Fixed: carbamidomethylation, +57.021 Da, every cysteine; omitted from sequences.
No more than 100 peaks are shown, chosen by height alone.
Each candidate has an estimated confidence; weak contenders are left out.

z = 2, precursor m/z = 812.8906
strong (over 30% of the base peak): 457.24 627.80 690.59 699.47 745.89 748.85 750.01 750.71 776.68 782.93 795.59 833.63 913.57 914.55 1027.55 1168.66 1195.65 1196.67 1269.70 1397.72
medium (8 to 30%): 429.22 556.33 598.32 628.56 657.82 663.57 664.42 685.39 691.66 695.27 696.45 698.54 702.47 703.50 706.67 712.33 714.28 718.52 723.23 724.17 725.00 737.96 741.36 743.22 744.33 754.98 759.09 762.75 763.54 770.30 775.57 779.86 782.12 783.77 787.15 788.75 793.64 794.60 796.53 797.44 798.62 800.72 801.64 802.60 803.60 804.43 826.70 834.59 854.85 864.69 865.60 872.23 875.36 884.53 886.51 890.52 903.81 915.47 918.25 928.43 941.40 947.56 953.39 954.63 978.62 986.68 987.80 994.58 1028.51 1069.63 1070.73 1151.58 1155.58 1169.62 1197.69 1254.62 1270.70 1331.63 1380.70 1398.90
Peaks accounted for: 457.24: y3 | 556.33: y4 | 685.39: y5 | 913.57: y7 | 1027.55: y8 | 1155.58: y9 | 1269.70: y10 | 1397.72: y11 | 699.47: y11++ | 763.54: y12++ | 598.32: b5 | 712.33: b6 | 1069.63: b9 | 1168.66: b10 | 1331.63: b11 | 1380.70: y11-NH3 | 1151.58: b10-NH3 | 914.55: y7 isotope | 1028.51: y8 isotope | 1070.73: b9 isotope | 1169.62: b10 isotope | 1270.70: y10 isotope | 1398.90: y11 isotope
Best match: VQQNQNPMEVYFK [high, 99%]
Chemical formula: C72H109N19O22S | Theoretical neutral mass: 1623.7715 Da | Share of listed intensity explained: 29% | Backbone bonds with an ion: 10 of 12 | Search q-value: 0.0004 | From protein: MI domain-containing protein (CHLRE_17g696250v5, A0A2K3CNL9) | Position in protein: 1356-1368 | Species: Chlamydomonas reinhardtii | Order not fixed by the main ion series: P7-M8, F12-K13

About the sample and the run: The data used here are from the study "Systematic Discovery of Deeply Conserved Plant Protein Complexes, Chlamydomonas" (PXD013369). Derived from Chlamydomonas reinhardtii. Experimental condition: run type: fraction series; strain: UTEX 2337 (cell wall-less); material: whole cells; extract: nuclear extract (CelLytic PN kit); method: size exclusion fractionation (BioSep-SEC-s4000), Orbitrap Fusion; fraction: 34. Protein digestion was performed with trypsin. Low-resolution MS/MS; allow 0.5 m/z on fragment masses.